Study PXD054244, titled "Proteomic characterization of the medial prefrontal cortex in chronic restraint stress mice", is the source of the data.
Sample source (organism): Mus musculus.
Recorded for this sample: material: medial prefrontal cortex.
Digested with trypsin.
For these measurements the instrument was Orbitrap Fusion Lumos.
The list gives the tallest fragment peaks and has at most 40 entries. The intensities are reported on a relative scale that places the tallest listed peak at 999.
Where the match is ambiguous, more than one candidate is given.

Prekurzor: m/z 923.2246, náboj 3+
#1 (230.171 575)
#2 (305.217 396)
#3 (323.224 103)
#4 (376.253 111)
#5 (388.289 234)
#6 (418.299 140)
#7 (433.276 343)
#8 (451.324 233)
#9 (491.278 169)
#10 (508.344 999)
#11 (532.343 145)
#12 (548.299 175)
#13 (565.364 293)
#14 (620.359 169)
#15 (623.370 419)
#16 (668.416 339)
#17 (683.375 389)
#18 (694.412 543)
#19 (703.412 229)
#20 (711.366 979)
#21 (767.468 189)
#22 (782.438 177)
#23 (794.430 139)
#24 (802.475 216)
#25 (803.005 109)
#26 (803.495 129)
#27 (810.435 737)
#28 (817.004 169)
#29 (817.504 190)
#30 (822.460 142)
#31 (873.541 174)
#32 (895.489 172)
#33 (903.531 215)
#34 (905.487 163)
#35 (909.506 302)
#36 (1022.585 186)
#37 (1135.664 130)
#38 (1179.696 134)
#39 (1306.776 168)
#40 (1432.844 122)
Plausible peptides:
1) (tmtpro)-QVGNVTK(tmtpro)PTVIISQEGGK(tmtpro) | confident, 99%
Modified residues: a TMTpro tag on the N-terminus, a TMTpro tag on K7 and a TMTpro tag on K18
Monoisotopic mass: 2766.6425 Da
Share of listed intensity explained: 51%
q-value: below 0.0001
Neutral mass: 2766.652 Da
Peak assignments:
  305.217 whole tag
  433.276 b1
  451.324 y1
  508.344 y2
  532.343 b2
  565.364 y3
  668.416 b7²⁺
  694.412 y4
  703.412 b4
  767.468 b9²⁺
  802.475 b5
  817.004 b10²⁺
  817.504 b10²⁺ M+1
  822.460 y5
  873.541 b11²⁺
  903.531 b6
  909.506 y6
  1022.585 y7
  1135.664 y8
  1432.844 y11